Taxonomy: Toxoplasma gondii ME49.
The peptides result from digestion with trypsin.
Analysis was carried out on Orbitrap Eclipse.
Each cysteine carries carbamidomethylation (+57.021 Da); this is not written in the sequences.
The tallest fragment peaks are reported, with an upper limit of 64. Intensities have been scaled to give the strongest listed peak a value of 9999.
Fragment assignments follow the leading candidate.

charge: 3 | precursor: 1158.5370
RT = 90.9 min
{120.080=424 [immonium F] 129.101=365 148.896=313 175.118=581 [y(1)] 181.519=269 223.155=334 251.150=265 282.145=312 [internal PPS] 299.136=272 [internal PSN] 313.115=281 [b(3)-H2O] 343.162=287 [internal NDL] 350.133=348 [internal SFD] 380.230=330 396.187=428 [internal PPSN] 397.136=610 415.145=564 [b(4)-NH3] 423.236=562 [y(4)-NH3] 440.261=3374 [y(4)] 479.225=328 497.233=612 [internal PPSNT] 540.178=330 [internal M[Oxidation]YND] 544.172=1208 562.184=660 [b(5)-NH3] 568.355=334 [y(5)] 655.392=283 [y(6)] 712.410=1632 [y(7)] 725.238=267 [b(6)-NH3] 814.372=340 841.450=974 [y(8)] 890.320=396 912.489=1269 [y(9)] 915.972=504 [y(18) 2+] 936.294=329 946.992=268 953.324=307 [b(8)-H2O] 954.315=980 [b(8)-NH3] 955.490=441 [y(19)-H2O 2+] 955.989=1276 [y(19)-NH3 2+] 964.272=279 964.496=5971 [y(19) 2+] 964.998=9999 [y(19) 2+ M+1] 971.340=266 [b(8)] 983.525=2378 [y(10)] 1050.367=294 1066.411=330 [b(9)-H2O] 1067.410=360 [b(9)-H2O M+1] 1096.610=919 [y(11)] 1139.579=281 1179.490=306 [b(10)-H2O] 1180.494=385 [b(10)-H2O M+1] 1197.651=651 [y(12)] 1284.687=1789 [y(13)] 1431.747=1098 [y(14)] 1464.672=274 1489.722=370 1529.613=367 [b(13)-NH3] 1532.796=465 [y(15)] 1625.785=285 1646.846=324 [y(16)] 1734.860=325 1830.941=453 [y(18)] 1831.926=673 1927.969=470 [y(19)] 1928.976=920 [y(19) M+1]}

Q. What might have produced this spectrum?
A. QSDTM[Oxidation]YNDLISFDPPSNTFSTIAAEGSKPPAR
ID confidence: high
Could also be: -

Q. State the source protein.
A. Kelch repeat-containing protein (TGME49_229000, A0A125YP46), residues 194 to 225.

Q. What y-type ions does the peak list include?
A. y1, y4, y5, y6, y7, y8, y9, y10, y11, y12, y13, y14, y15, y16, y18 and y19.

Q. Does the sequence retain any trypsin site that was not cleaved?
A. No missed cleavages.

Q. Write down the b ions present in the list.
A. b8.